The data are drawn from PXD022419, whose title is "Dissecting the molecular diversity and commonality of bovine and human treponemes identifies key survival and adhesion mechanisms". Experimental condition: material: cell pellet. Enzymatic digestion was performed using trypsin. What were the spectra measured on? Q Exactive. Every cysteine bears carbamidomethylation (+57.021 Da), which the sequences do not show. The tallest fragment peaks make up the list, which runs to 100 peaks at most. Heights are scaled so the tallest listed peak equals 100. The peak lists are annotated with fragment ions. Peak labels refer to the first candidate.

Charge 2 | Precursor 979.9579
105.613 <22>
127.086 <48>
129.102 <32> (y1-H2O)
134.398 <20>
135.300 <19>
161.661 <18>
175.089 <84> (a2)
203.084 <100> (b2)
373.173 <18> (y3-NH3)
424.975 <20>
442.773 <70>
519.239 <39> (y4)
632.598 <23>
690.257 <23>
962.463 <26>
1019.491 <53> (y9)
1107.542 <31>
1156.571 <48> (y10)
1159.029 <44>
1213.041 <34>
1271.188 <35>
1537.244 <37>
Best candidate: AMVDGSEIHTGDKVEQDK
How sure: low, 60%
Competing matches: -